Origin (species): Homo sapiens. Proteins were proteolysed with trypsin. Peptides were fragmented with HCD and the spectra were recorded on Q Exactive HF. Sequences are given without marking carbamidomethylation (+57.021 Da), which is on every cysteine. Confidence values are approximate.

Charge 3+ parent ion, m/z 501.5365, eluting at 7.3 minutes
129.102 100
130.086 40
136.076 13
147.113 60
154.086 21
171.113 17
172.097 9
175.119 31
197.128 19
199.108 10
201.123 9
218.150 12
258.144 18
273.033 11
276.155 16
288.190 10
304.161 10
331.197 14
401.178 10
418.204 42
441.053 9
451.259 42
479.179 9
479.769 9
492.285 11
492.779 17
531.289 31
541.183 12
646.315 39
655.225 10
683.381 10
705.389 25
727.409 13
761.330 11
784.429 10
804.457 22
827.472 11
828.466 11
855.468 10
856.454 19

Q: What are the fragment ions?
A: 175.119 [y1], 304.161 [y2], 401.178 [y3-NH3], 418.204 [y3], 531.289 [y4], 541.183 [b5], 646.315 [y5], 655.225 [b6]

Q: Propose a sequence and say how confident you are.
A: CGHGENSDDLNER (99%)

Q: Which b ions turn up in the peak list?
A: b5 and b6.

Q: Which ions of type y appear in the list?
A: y1, y2, y3, y4 and y5.

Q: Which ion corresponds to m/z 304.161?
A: The peak at m/z 304.161 comes from y2, that is, the last 2 residues (ER), charge 1+.

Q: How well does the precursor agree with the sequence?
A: Calculated m/z: 501.5357; error: +1.7 ppm.